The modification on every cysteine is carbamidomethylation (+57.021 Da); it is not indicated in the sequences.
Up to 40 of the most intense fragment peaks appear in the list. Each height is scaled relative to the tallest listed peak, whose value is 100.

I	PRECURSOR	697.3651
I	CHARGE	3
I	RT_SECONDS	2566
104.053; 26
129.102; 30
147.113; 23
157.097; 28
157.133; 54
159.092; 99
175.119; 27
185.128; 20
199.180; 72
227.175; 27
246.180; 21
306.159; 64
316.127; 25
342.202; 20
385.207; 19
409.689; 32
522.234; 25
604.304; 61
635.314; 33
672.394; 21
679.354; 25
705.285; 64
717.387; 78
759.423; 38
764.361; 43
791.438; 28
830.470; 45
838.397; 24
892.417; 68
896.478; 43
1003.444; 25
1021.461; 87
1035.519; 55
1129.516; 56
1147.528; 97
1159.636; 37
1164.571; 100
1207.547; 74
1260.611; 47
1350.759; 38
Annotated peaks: 175.12 -> y1, 409.69 -> b7++, 604.30 -> y5, 705.29 -> b6, 717.39 -> y6, 830.47 -> y7, 1129.52 -> b10-H2O, 1147.53 -> b10, 1159.64 -> y10, 1260.61 -> b11
Putative IDs: {"CQHAAHIISELILTAQER": 0.90}
Mods: only the fixed ones
Explained intensity: 30%

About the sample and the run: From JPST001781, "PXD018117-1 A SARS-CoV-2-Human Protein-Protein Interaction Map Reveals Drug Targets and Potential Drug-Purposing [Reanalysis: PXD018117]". Proteins were subjected to digestion with trypsin. Spectra from Q Exactive Plus.